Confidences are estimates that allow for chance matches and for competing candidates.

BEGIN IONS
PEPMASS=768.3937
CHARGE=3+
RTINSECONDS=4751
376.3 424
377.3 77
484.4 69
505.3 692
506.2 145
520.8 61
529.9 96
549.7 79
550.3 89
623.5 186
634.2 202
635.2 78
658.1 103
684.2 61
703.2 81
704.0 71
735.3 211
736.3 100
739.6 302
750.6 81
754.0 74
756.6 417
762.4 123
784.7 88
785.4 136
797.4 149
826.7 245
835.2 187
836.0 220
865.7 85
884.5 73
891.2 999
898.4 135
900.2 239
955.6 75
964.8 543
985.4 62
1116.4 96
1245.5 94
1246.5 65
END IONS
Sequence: (tmt)-VLQNLSTMEC(cam)YTEEK(tmt) - high, 99%
Elemental formula: C93[13C]8H165N21[15N]2O33S2 | Precursor error: +0.1 ppm | Share of listed intensity explained: 75% | Bonds covered: 11 of 14 | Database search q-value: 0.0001 | Source protein: Kinesin-like protein KIF21B (Kif21b, Q9QXL1) | Location: 689-703 | Neutral mass: 2302.159 Da | Stretches of unproven order: V1-N4
Fragment ions: 891.2 -> b13-H2O++, 505.3 -> y2+, 964.8 -> b14++, 376.3 -> y1+, 900.2 -> b13++, 735.3 -> y4+, 634.2 -> y3+, 835.2 -> b12++, 623.5 -> b9++, 797.4 -> b5+, 506.2 -> y2+ M+1, 898.4 -> y5+, 762.4 -> parent-H2O+++, 736.3 -> y4+ M+1, 529.9 -> y6++, 1116.4 -> b8+, 1245.5 -> b9+, 784.7 -> b11++, 703.2 -> b10++, 549.7 -> b8-H2O++, 635.2 -> y3+ M+1, 377.3 -> y1+ M+1, 955.6 -> b14-H2O++, 754.0 -> y10++, 884.5 -> b6+, 484.4 -> b7-H2O++, 1246.5 -> b9+ M+1, 985.4 -> b7+, 684.2 -> b4+

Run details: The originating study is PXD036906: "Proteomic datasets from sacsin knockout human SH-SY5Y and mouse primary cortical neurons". The sample analysed here came from Mus musculus. The protease used was trypsin. Fragmentation used: CID. The fragment scans are low resolution (about ±0.5 m/z).